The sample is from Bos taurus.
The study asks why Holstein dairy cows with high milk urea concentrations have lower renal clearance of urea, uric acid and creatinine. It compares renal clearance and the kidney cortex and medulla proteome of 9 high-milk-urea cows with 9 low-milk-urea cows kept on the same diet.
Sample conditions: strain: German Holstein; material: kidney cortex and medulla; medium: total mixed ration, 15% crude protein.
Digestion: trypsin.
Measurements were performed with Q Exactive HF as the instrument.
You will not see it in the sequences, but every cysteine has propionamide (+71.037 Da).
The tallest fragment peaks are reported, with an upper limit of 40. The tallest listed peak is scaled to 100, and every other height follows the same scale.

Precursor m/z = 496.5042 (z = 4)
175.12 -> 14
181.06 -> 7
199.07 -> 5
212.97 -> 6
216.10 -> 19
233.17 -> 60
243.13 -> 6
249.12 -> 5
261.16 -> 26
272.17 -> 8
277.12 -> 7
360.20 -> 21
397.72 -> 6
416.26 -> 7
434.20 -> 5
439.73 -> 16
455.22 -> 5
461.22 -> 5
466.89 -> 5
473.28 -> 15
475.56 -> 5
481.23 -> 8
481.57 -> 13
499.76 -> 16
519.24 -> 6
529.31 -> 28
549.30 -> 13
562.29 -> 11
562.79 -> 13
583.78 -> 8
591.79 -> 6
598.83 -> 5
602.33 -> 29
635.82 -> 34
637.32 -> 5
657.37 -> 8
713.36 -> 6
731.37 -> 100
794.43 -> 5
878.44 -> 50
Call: LEEETGQVVGFHQPGSIR, fairly high
Elemental formula: C86H135N25O29
Calculated mass: 1981.9858 Da
Precursor mass error: +1.0 ppm
Matched intensity: 16%
Cleavages seen: 8 of 17
Source protein: Dimethylglycine dehydrogenase (DMGDH, F1MDJ6)
Residues: 119-136
Species: Bos taurus
Order taken from the database: L1-E2, E3-Q7, G10-F11, P14-I17
Peak assignments:
m/z 175.12: y1
m/z 243.13: b2
m/z 397.72: y7(2+)
m/z 499.76: y9(2+)
m/z 529.31: y5
m/z 549.30: y10(2+)
m/z 598.83: y11(2+)
m/z 657.37: y6
m/z 794.43: y7